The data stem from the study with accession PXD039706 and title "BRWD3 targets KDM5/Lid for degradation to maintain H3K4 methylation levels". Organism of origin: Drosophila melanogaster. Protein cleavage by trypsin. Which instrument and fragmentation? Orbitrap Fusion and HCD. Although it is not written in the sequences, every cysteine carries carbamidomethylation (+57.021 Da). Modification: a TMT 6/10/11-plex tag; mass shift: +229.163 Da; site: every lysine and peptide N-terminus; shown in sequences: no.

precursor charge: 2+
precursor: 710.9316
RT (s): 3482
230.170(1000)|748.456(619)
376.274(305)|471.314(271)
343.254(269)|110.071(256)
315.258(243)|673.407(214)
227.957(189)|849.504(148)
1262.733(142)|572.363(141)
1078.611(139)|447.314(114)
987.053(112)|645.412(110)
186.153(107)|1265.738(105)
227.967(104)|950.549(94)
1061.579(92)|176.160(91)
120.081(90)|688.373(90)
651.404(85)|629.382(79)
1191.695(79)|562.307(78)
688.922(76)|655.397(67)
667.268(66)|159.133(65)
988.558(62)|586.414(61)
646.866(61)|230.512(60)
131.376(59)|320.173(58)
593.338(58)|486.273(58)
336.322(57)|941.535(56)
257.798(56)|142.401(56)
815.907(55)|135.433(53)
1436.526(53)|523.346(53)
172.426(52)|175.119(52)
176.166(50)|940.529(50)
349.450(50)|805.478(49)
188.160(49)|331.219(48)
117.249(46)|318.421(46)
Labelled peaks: 376.274 -> y1+ +K | 447.314 -> y2+ +A | 651.404 -> y4+ +GF | 748.456 -> y5+ +P | 849.504 -> y6+ +T | 950.549 -> y7+ +T | 1078.611 -> y8+ +Q | 343.254 -> b1+ +I | 471.314 -> b2+ +Q | 572.363 -> b3+ +T | 673.407 -> b4+ +T | 1061.579 -> y8-NH3+ | 655.397 -> b4-H2O+ | 315.258 -> a1+ | 645.412 -> a4+ | 120.081 -> imm. F | 230.170 -> whole tag
Putative peptide: IQTTPGFAK (confidence 0.99)
Formula: C60[13C]8H111N13[15N]2O17
Precursor error: -0.4 ppm
Bonds covered: 7 of 8
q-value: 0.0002
Protein: Phosphate carrier protein, mitochondrial (Mpcp1, Q7JUS9)
Protein positions: 200-208
Neutral mass: 1419.849 Da